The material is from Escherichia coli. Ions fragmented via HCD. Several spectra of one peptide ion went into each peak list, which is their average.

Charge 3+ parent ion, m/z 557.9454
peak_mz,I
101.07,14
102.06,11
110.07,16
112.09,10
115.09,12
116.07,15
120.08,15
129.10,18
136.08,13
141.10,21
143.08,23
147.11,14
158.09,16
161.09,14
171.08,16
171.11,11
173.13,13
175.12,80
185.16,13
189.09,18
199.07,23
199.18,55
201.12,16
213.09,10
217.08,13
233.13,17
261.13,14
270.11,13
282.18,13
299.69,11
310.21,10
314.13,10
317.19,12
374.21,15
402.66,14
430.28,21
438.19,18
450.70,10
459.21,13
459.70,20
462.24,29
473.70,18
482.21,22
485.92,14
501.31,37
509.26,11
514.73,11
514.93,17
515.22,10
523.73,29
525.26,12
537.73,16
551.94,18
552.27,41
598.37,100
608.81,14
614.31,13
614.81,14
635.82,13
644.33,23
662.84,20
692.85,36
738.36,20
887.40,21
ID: ESAPAAAAPAAQPALAAR with a potassium ion in place of a proton (+37.956 Da) (unlocalised) (90%)
Taxon: Escherichia coli
Labelled peaks: 101.07 imm Q; 112.09 imm R-NH3; 158.09 y1-NH3; 175.12 y1; 282.18 internal PAL; 299.69 y6^2+; 317.19 y3; 430.28 y4; 501.31 y5; 551.94 p-H2O^3+; 552.27 p-NH3^3+; 598.37 y6